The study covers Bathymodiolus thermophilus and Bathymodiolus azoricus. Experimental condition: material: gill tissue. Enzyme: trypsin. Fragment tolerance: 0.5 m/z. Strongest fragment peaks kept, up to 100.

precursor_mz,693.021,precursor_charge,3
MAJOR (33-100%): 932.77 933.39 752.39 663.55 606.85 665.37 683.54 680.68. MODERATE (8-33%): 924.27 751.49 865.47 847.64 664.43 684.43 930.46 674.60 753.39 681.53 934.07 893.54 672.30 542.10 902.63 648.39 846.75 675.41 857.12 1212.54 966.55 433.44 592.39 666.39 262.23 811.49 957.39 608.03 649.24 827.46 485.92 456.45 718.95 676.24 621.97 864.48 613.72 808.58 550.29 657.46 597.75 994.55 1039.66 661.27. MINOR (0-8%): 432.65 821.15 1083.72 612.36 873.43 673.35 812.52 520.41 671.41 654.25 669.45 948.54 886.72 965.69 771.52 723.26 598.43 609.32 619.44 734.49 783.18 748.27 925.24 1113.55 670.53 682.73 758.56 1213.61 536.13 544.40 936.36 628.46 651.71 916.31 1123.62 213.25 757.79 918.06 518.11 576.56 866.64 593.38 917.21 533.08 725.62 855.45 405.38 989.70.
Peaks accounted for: y5+ (550.29), y6+ +D (665.37), y7+ +S (752.39), y8+ +L (865.47), y8++ (433.44), y9+ +E (994.55), y12++ +VDI (661.27), y13++ +K (725.62), y14++ +D (783.18), y15++ +G (811.49), y18++ +GDA (932.77), y19++ +I (989.70), b2+ +VI (213.25), b5+ +GDA (456.45), b7+ +GD (628.46), b9+ +KV (855.45), b10++ +D (485.92), b11+ +I (1083.72), b12+ +E (1212.54), b12++ (606.85), b13++ +L (663.55), b17++ (857.12), b18++ +F (930.46), y6-NH3+ (648.39), a9+ (827.46), y6+ 13C (666.39), y7+ 13C (753.39), y8+ 13C (866.64), b12+ 13C (1213.61)
Match: VIGDAGDKVDIELSDNAFAK
Certainty: 99%
Chemical formula: C90H145N23O33
Calculated monoisotopic mass: 2076.0375 Da
Matched intensity: 42%
Bonds covered: 15 of 19
Precursor neutral mass: 2076.041 Da